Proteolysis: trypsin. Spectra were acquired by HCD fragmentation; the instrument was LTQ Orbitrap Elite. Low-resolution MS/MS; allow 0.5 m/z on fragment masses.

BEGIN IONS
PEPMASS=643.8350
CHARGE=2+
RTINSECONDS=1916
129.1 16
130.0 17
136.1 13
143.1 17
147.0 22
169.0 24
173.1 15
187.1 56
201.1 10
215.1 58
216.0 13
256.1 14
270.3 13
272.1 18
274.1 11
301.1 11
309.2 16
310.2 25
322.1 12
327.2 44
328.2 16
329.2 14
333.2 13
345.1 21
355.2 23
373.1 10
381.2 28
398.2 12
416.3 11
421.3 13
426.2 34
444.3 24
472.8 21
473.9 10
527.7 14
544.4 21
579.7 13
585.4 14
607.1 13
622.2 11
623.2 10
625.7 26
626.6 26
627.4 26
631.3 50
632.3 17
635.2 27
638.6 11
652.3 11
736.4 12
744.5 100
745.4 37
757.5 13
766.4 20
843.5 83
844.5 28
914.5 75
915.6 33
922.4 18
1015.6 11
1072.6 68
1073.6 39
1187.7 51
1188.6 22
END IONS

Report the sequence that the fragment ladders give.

Neutral mass 1285.655 Da (precursor m/z 643.8350, 2+).

y series | from C-terminus | start H2O + H+ (19.018):
y1 147.0: +128.0 = K/Q
y2 310.2: +163.2 = Y
y3 381.2: +71.0 = A
y4 544.4: +163.2 = Y
y5 631.3: +86.9 = S
y6 744.5: +113.2 = L/I
y7 843.5: +99.0 = V
y8 914.5: +71.0 = A
y9 1015.6: +101.1 = T
y10 1072.6: +57.0 = G
y11 1187.7: +115.1 = D
Gap between the last y ion and the whole peptide (MH+): 99.0 = V

The b series goes from the N-terminus, and its starting value is a proton (1.007):
b2 215.1: +214.1 = possibly D + V, or L/I + T
b3 272.1: +57.0 = G
b4 373.1: +101.0 = T
b5 444.3: +71.2 = A

matched_peptide = VDGTAVISYAYK; calculated_mass = 1285.655 Da. The masses do not tell L from I or K from Q, so that choice is not read from the ladders.

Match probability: 99%
Annotated peaks:
129.1,y1-H2O
136.1,Imm-Y
147.0,y1
187.1,a2
215.1,b2
272.1,b3
310.2,y2
345.1,a4
355.2,b4-H2O
373.1,b4
381.2,y3
416.3,a5
426.2,b5-H2O
444.3,b5
544.4,y4
631.3,y5
632.3,y5 isotope
635.2,precursor-H2O(2+)
744.5,y6
745.4,y6 isotope
843.5,y7
844.5,y7 isotope
914.5,y8
915.6,y8 isotope
1015.6,y9
1072.6,y10
1073.6,y10 isotope
1187.7,y11
1188.6,y11 isotope